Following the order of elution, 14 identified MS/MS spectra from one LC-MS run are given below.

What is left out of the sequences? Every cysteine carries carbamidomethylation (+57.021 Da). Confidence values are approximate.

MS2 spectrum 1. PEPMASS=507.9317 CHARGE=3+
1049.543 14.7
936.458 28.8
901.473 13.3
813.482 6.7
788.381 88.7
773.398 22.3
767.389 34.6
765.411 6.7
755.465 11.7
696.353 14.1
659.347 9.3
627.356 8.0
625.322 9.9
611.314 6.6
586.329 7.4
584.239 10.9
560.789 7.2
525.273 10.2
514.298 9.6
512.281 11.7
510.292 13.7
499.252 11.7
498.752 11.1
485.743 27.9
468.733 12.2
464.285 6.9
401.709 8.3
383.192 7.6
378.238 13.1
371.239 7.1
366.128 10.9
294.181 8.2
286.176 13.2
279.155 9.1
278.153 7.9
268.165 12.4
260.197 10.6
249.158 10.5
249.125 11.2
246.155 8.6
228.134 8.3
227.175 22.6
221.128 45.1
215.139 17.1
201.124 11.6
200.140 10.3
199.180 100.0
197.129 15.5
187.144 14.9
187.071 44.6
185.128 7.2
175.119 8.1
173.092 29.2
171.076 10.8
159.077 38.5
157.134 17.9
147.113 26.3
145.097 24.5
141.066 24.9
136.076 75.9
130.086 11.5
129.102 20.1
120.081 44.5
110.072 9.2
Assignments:
ion	m/z
imm Y	136.08
b2	187.07
imm F	120.08
a2	159.08
y7	936.46
y1	147.11
y6	773.40
y1-H2O	129.10
y8	1049.54
int(ITA)	286.18
int(ITA-H2O)	268.17
y7++	468.73
y4	512.28
y1-NH3	130.09
y8++	525.27
y5	659.35
imm H	110.07
b4-H2O	383.19
y9++	560.79
y10++	611.31
Possible sequences:
  GEITALYNFHVEK at M+1 (99%)
Calculated monoisotopic mass: 1519.7671 Da
Protein's organism: Psylliodes chrysocephalus

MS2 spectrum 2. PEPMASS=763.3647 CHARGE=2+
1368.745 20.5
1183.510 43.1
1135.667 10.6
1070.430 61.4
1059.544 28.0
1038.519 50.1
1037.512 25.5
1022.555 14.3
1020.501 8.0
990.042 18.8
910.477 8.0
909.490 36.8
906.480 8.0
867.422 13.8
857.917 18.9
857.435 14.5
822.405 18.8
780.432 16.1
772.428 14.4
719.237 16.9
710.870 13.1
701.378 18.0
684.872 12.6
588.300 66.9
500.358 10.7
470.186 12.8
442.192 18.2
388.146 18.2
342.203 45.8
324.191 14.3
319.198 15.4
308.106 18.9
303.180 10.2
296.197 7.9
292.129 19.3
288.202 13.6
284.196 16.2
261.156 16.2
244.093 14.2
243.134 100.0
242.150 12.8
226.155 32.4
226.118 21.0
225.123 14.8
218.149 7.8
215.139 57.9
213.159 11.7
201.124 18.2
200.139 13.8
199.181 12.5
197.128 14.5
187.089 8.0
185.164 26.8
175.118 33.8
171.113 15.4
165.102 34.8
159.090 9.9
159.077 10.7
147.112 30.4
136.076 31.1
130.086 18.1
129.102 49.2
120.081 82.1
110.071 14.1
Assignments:
ion	m/z
imm F	120.08
y9 isotope	1038.52
y1-H2O	129.10
y1	147.11
y9	1037.51
b4	388.15
y2-NH3	201.12
y1-NH3	130.09
y3	319.20
y2-H2O	200.14
b5-NH3	470.19
b2	159.08
y2	218.15
Possible sequences:
  TGDNVEEAFLETAK at M+2 (85%)
Calculated monoisotopic mass: 1522.7151 Da
Protein's organism: Psylliodes chrysocephalus

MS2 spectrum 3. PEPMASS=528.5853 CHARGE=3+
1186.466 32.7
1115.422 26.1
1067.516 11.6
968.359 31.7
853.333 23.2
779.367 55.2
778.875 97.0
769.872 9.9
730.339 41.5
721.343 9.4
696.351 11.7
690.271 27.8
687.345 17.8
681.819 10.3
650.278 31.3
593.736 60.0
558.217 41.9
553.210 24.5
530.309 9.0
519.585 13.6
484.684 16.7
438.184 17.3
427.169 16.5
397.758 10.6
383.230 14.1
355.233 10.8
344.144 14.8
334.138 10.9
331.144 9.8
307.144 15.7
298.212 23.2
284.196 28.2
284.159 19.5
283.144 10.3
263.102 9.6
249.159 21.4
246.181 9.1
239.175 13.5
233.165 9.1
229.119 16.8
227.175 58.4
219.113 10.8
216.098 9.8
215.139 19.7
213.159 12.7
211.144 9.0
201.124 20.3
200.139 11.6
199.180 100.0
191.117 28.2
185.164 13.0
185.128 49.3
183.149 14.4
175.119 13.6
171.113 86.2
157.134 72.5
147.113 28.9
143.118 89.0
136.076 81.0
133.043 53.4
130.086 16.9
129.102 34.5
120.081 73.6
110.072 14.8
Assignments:
ion	m/z
int(IL-CO)	199.18
a2	143.12
b2	171.11
imm Y	136.08
imm F	120.08
int(AI-CO)	157.13
y9++	593.74
int(IL)	227.18
imm C(cam)	133.04
int(AI)	185.13
y8++	558.22
y1-H2O	129.10
y9	1186.47
y7	968.36
y10++	650.28
y1	147.11
int(AF-CO)	191.12
b3	284.20
y5	690.27
y8	1115.42
y4	553.21
int(AIL)	298.21
y6	853.33
y3	438.18
y1-NH3	130.09
y7++	484.68
y6++	427.17
y2	307.14
imm H	110.07
int(AFD)	334.14
int(AF)	219.11
int(FD)	263.10
Possible sequences:
  VAILAFDYHDMCK at M+1 (99%)
Calculated monoisotopic mass: 1581.7320 Da
Protein's organism: Psylliodes chrysocephalus

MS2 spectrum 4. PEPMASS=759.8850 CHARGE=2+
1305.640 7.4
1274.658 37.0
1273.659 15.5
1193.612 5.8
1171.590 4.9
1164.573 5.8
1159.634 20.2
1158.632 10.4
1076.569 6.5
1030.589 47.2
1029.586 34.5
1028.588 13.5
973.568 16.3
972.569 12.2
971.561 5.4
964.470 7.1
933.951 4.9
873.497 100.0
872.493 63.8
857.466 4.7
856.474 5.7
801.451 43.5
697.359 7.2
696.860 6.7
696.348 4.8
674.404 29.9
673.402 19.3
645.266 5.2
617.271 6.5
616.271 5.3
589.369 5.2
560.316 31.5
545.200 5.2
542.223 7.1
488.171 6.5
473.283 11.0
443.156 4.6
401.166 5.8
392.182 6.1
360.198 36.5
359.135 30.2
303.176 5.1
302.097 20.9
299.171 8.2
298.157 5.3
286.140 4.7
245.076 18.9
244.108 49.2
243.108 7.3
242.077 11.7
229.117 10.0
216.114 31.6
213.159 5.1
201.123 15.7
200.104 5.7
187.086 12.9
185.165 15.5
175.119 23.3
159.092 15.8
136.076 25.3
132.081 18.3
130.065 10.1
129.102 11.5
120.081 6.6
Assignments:
ion	m/z
y8 isotope	873.50
y8	872.49
b2	244.11
y10 2nd isotope	1030.59
y7	801.45
y3	360.20
y10 isotope	1029.59
a2	216.11
y5	560.32
b3	359.14
y6 isotope	674.40
y1	175.12
int(DEG)	302.10
y6	673.40
y9 2nd isotope	973.57
imm W	159.09
y10	1028.59
y9 isotope	972.57
y4	473.28
int(VAQ)	299.17
b4	488.17
int(DEGV)	401.17
y9	971.56
b5	545.20
y2	303.18
int(EGV)	286.14
Possible sequences:
  GWDEGVAQLSIGQR at M+3 (99%)
Calculated monoisotopic mass: 1514.7478 Da
Protein's organism: Psylliodes chrysocephalus

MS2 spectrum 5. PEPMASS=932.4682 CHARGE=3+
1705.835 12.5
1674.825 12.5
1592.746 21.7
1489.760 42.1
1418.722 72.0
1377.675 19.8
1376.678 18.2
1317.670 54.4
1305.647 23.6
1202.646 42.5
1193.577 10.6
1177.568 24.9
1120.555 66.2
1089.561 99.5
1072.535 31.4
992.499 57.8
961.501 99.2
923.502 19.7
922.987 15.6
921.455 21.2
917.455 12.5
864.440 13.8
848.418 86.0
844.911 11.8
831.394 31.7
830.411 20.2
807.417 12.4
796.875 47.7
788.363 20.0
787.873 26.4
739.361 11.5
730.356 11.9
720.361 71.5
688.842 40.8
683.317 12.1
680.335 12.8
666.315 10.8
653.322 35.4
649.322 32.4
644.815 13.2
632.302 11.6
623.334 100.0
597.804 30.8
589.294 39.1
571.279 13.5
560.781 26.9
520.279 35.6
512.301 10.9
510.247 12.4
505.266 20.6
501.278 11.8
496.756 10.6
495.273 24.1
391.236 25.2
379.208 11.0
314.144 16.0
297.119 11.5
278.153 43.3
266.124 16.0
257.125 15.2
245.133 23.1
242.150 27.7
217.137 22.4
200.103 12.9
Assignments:
ion	m/z
b5	623.33
y9	1089.56
y8	961.50
y7	848.42
y12	1418.72
y6	720.36
b11	1120.56
b10	992.50
y11	1317.67
b16++	796.88
y2	278.15
y10	1202.65
y13	1489.76
b14++	688.84
b12++	589.29
y4	520.28
b13++	653.32
y5	649.32
y7-NH3	831.39
y9-NH3	1072.54
int(IQ)	242.15
b11++	560.78
b16-H2O++	787.87
y3	391.24
b12	1177.57
b4	495.27
b13	1305.65
b2	245.13
a2	217.14
b16	1592.75
b9	921.46
y7-H2O	830.41
b16-NH3++	788.36
b14 isotope	1377.68
b14	1376.68
int(QGQ)	314.14
int(HQ)	266.12
int(GAQ)	257.13
b8	864.44
b13-NH3++	644.82
int(AQ)	200.10
b14-NH3++	680.34
y15	1674.83
b18++	917.46
b17	1705.84
int(MIHQ)	510.25
b7	807.42
b15-H2O++	730.36
b17-NH3++	844.91
y5-NH3	632.30
b15++	739.36
int(IHQ)	379.21
b23-H2O++	1193.58
b10++	496.76
Possible sequences:
  IMIHQPSGGAQGQATDIQIQAEEIMK at M+1 (99%)
Calculated monoisotopic mass: 2793.3789 Da
Protein's organism: Psylliodes chrysocephalus

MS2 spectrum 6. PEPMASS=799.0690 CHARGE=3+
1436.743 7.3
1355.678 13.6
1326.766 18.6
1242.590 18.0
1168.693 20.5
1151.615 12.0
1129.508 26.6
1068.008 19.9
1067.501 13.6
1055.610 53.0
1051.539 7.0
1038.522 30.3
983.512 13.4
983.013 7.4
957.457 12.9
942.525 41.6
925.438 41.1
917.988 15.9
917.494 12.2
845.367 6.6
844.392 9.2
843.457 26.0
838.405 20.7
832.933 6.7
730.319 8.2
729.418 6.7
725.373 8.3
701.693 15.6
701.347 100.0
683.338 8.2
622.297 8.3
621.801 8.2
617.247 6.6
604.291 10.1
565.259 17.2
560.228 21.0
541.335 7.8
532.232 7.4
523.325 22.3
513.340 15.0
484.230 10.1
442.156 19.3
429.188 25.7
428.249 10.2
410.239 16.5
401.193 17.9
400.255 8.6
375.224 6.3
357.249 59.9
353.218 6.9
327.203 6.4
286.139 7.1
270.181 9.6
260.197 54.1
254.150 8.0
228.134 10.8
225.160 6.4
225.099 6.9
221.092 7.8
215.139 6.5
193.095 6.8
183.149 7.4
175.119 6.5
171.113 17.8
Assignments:
ion	m/z
y7	701.35
y2	260.20
y9	925.44
y10	1038.52
b11	1129.51
b4	429.19
b5	560.23
y8	838.41
b21++ isotope	1068.01
int(PGGDD)	442.16
b12	1242.59
a4	401.19
int(GL)	171.11
b11++	565.26
b21++	1067.50
b13	1355.68
y19++ isotope	983.51
b9	957.46
y18++	917.49
y11	1151.62
int(LN)	228.13
y6	604.29
b12++ isotope	622.30
b12++	621.80
y7-H2O	683.34
b2	221.09
a5	532.23
y19++	983.01
y14	1436.74
int(LGD)	286.14
y20++	1051.54
int(SH)	225.10
a2	193.10
b6	617.25
y3	375.22
Possible sequences:
  GYAHMGLNLGDLLISHPGGDDLK at M+2 (99%)
Calculated monoisotopic mass: 2392.1845 Da
Protein's organism: Psylliodes chrysocephalus

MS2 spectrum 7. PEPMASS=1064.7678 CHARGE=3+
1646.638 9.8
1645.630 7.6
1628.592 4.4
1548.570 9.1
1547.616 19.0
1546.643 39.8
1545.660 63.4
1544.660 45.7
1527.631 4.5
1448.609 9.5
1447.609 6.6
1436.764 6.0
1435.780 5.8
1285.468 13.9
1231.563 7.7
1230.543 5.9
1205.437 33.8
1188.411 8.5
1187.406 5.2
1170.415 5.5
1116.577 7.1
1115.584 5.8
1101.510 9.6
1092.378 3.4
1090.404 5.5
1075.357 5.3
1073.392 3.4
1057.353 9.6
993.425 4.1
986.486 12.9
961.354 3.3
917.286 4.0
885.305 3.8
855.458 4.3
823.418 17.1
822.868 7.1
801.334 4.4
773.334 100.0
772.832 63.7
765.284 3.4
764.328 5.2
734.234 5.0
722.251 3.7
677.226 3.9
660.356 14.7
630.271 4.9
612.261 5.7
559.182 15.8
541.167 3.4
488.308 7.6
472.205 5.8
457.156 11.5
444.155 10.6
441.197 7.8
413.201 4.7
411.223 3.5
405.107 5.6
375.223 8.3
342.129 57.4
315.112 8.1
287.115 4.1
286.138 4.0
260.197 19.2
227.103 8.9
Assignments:
ion	m/z
y13++ isotope	773.33
y13++	772.83
y13 isotope	1545.66
int(EDP)	342.13
y13	1544.66
b12	1205.44
y2	260.20
y7	823.42
int(PGCED)	559.18
y6	660.36
b13-NH3	1285.47
y8	986.49
int(DPED)	457.16
int(PGCE)	444.16
b16 isotope	1646.64
y9	1101.51
y12 isotope	1448.61
int(PE)	227.10
b12-NH3	1188.41
y3	375.22
int(PGC)	315.11
int(PEDV)	441.20
y4	488.31
b16	1645.63
y12	1447.61
y10	1230.54
b5	472.21
b7-H2O	612.26
int(CED)	405.11
b11	1090.40
y13-NH3++	764.33
b7	630.27
y13-NH3	1527.63
b9	801.33
b16-NH3	1628.59
b3	286.14
b11-NH3	1073.39
b10	961.35
Possible sequences:
  IGDADGTGNCEDPEDVPGCEDYYGDLDLK at M+3 (99%)
Calculated monoisotopic mass: 3188.2710 Da
Protein's organism: Psylliodes chrysocephalus

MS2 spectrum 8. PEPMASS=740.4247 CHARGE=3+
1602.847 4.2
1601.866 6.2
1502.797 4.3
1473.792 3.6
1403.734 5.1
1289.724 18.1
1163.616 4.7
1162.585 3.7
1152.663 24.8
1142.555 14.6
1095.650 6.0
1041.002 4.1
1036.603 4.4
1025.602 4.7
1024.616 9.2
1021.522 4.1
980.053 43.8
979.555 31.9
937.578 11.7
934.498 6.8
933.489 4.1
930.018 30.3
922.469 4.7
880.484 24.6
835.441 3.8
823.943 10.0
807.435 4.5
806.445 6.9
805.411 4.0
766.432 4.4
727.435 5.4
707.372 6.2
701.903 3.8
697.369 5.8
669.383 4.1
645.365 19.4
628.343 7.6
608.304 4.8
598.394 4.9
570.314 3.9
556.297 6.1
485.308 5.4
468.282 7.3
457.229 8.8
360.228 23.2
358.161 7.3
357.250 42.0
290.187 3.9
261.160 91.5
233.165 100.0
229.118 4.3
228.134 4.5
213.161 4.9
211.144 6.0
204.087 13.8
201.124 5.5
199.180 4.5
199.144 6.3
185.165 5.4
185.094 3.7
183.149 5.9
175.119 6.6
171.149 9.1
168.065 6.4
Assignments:
ion	m/z
a2	233.17
b2	261.16
y18++ isotope	980.05
y3	357.25
y18++	979.56
y17++	930.02
y11	1152.66
y16++	880.48
b3	360.23
y12++	645.37
y12	1289.72
y8	937.58
y15++	823.94
int(VV-CO)	171.15
int(VLDE)	457.23
y4-NH3	468.28
int(LDE)	358.16
int(VV)	199.14
int(PI)	211.14
y10	1095.65
int(PI-CO)	183.15
int(LD-CO)	201.12
y6	727.44
int(LV-CO)	185.17
y4	485.31
int(LV)	213.16
y5	598.39
y14++	766.43
int(LD)	229.12
b15-H2O	1602.85
y13++	701.90
int(SP)	185.09
Possible sequences:
  FLVVLDEIHGASPIEIQPLK at M+1 (99%)
Calculated monoisotopic mass: 2217.2409 Da
Protein's organism: Psylliodes chrysocephalus

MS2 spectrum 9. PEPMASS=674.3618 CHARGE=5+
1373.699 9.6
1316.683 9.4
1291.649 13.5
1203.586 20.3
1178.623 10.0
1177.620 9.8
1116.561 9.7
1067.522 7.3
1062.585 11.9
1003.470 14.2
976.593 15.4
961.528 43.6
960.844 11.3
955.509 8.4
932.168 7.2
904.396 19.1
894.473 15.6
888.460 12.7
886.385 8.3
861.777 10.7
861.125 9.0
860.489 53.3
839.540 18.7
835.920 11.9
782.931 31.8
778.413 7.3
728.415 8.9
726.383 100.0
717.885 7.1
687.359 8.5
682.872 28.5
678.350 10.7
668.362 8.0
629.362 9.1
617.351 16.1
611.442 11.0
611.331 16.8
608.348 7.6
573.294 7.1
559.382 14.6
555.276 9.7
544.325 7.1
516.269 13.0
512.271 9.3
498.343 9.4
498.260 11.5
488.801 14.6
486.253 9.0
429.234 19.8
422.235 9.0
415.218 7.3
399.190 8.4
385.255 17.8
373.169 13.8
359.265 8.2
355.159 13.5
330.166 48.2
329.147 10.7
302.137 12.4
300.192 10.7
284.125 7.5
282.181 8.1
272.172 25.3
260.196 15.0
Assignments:
ion	m/z
y12++	726.38
int(EIS)	330.17
y13++	782.93
y11++	682.87
y2	272.17
int(ISDL)	429.23
y7	839.54
y3	385.26
y10++	617.35
y8	976.59
y8++	488.80
b4	373.17
b4-H2O	355.16
y15-NH3++	888.46
b3	302.14
b16-H2O++	835.92
y25+++	960.84
b13-H2O++	678.35
int(SLV)	300.19
b6-H2O	555.28
b13	1373.70
y4	498.34
b5	486.25
y22+++	861.13
b13++	687.36
b10-H2O	955.51
int(SLV-H2O)	282.18
b7-H2O	668.36
y10-H2O++	608.35
b3-H2O	284.13
b15-H2O++	778.41
int(ETAI)	415.22
b6	573.29
y12-NH3++	717.89
y9-NH3++	544.33
Possible sequences:
  AETAISLVSTRDEISDLLSMEQHIDLIIPR at M+2 (99%)
Calculated monoisotopic mass: 3364.7548 Da
Protein's organism: Psylliodes chrysocephalus

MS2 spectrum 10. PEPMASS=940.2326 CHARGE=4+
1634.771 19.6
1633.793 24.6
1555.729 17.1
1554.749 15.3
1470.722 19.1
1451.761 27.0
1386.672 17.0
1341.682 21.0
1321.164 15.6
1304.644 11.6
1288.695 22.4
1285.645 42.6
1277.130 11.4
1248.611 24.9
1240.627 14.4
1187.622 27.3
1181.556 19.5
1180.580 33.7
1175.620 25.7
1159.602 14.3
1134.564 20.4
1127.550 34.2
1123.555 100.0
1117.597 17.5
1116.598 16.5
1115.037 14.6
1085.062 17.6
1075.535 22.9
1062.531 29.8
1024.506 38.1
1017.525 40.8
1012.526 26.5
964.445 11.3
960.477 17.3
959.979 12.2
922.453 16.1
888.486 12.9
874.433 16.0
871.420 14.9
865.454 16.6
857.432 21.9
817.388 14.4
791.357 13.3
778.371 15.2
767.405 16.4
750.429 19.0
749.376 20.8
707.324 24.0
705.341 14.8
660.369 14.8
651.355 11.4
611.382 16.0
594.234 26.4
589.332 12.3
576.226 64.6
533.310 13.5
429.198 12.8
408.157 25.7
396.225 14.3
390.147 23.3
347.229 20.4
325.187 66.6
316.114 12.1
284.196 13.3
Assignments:
ion	m/z
y19++	1123.56
int(PLN)	325.19
y22++	1285.65
b9	1017.53
y17++	1024.51
y9	1127.55
y20++	1180.58
b11	1187.62
y8	1012.53
y13	1633.79
y22+++	857.43
y11	1341.68
y19+++	749.38
y12	1470.72
y6	750.43
b10 isotope	1117.60
y16++ isotope	960.48
y7	865.45
b10	1116.60
b6	611.38
y23++	1321.16
y19-NH3++	1115.04
y10	1240.63
y13++	817.39
int(APLN)	396.23
b8	888.49
int(PTET)	429.20
y16++	959.98
y22-NH3++	1277.13
y5	651.36
Possible sequences:
  ILVDGLYNEVAPLNPTETALYETIDFDVNAYRK at M+1 (99%)
Calculated monoisotopic mass: 3755.8934 Da
Protein's organism: Psylliodes chrysocephalus

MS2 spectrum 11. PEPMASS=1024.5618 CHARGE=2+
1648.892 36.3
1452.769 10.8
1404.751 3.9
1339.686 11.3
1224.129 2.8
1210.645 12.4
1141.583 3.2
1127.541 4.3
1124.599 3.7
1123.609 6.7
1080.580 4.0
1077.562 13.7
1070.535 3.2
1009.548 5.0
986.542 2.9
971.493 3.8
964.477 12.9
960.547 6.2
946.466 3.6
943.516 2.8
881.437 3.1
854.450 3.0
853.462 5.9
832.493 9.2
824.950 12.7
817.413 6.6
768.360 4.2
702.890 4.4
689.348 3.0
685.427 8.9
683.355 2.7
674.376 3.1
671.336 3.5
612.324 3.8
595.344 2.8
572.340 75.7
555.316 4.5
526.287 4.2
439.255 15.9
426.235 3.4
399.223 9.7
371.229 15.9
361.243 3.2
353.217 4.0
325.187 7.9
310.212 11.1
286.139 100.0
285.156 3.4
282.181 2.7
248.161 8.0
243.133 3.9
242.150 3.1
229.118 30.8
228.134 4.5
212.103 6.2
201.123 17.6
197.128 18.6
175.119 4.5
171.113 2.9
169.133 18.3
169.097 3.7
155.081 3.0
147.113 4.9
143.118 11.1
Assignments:
ion	m/z
b3	286.14
y5	572.34
y14	1648.89
b2	229.12
int(PV)	197.13
int(PV-CO)	169.13
a2	201.12
a4	371.23
int(PVLE)	439.26
y14++	824.95
y10	1210.65
y11	1339.69
int(LG-CO)	143.12
int(IPV)	310.21
y12	1452.77
b4	399.22
y7	832.49
y6	685.43
y2	248.16
int(IPN)	325.19
y9	1123.61
int(PN)	212.10
y8	960.55
y1	147.11
int(NI)	228.13
y5-NH3	555.32
int(PVLES)	526.29
int(LE)	243.13
int(PNIT)	426.24
y3	361.24
int(PVLESY)	689.35
int(LG)	171.11
y8-NH3	943.52
b6	595.34
Possible sequences:
  DLGIPVLESYQFIPNITK at M+1 (99%)
Calculated monoisotopic mass: 2046.1037 Da
Protein's organism: Psylliodes chrysocephalus

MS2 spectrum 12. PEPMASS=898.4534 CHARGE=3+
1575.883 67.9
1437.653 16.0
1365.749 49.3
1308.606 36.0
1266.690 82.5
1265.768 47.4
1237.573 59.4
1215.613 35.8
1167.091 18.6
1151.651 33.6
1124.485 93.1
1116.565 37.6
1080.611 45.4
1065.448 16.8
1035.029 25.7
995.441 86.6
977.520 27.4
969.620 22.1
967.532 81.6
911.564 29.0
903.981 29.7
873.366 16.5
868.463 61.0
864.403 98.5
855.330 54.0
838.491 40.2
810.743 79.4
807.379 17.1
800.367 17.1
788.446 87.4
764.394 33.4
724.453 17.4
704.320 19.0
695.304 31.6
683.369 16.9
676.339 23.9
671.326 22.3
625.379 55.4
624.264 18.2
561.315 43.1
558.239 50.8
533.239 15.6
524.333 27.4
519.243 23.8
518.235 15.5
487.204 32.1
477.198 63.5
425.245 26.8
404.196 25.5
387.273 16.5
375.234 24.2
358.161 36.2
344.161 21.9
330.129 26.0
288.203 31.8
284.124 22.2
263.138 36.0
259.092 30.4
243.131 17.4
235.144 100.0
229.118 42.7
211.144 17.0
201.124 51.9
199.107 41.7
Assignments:
ion	m/z
a2	235.14
y14++	788.45
y11	1266.69
y8	967.53
y21+++	810.74
y14	1575.88
int(PTYD)	477.20
y15++	868.46
y5	625.38
int(VT)	201.12
y12	1365.75
y9	1080.61
int(PT)	199.11
y7	838.49
y19++	1116.57
b2	263.14
y21++	1215.61
y10	1151.65
y2	288.20
int(PTYDFA)	695.30
y16++	903.98
y4	524.33
y17++	977.52
y18++	1035.03
y20++	1167.09
int(PTYDF)	624.26
y6	724.45
int(PI)	211.14
y12++	683.37
y3	387.27
Possible sequences:
  VYPTYDFACPIVDAIENVTHVLR at M+1 (99%)
Calculated monoisotopic mass: 2691.3367 Da
Protein's organism: Psylliodes chrysocephalus

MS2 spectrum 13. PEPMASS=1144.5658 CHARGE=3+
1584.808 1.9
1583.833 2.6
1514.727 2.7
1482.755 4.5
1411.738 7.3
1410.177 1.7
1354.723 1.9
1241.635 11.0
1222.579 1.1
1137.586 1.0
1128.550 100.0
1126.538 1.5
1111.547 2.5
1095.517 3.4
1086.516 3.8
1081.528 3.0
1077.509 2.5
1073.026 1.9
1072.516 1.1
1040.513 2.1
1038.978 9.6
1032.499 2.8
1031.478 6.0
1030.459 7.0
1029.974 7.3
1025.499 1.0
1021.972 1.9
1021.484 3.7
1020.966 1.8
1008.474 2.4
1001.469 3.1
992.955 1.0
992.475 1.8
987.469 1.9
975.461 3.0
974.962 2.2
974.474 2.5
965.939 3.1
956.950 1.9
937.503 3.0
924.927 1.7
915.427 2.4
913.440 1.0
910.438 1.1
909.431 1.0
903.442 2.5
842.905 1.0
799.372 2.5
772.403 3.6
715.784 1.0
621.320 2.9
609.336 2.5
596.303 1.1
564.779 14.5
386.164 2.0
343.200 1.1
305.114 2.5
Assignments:
ion	m/z
y10	1128.55
y10++	564.78
y11	1241.64
b21++	1038.98
y13	1411.74
b21-H2O++	1029.97
y9	1031.48
y14	1482.76
b22-H2O++	1086.52
y6	772.40
b22++	1095.52
b20-H2O++	1001.47
b19-H2O++	965.94
b19++ isotope	975.46
y11++	621.32
y15	1583.83
b16++	799.37
y7	903.44
y5	609.34
y8	974.47
b18-H2O++	915.43
b19++	974.96
b5-H2O	386.16
y12	1354.72
int(TAGL)	343.20
b7-H2O	596.30
b17++	842.91
Possible sequences:
  TGTSGPLGELFDHGLDSYTAGLIPGAMYSIFSR at M+1 (90%)
Calculated monoisotopic mass: 3429.6551 Da
Protein's organism: Psylliodes chrysocephalus

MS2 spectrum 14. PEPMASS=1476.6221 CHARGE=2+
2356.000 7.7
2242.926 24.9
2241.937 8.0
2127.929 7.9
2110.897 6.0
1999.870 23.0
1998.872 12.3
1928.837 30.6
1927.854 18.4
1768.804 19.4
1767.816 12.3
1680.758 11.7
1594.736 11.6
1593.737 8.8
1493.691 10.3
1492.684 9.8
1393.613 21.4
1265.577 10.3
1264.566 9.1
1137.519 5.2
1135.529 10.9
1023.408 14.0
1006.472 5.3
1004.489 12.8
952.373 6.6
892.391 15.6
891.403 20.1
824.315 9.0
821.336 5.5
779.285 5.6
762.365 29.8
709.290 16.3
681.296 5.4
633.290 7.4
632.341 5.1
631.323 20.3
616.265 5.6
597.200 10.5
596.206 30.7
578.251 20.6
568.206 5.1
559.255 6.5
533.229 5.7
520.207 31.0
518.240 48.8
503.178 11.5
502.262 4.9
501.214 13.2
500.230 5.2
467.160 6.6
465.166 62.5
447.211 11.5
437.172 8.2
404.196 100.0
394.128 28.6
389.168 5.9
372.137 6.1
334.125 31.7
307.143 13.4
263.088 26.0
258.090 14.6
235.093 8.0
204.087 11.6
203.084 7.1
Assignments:
ion	m/z
y3	404.20
b4	465.17
y4	518.24
int(MMA)	334.13
b5	596.21
y6	762.37
b3	394.13
b2	263.09
y19 isotope	2242.93
y17 isotope	1999.87
y11	1393.61
y5	631.32
y7	891.40
b6	709.29
int(PC)	258.09
b9	1023.41
y2	307.14
y4-NH3	501.21
y8	1004.49
y17	1998.87
y14	1680.76
y13 isotope	1594.74
int(MAMI)	447.21
y9	1135.53
y12 isotope	1493.69
y10 isotope	1265.58
y12	1492.68
y10	1264.57
b7	824.32
y13	1593.74
a4	437.17
a2	235.09
y19	2241.94
int(MA)	203.08
b8	952.37
a6	681.30
y4-H2O	500.23
a5	568.21
Possible sequences:
  MMMAMIDQACSSTVEEMLEMLNPCK at M+2 (99%)
Calculated monoisotopic mass: 2949.2253 Da
Protein's organism: Psylliodes chrysocephalus

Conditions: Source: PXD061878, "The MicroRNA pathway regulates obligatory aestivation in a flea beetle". The material is from Psylliodes chrysocephalus. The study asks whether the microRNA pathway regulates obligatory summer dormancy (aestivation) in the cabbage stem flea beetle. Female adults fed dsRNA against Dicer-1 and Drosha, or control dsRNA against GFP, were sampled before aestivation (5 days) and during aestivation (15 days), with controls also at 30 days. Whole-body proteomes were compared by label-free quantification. Recorded for this sample: material: whole body, adult females (pool of 4). Digested with trypsin. Acquisition: HCD on Q Exactive.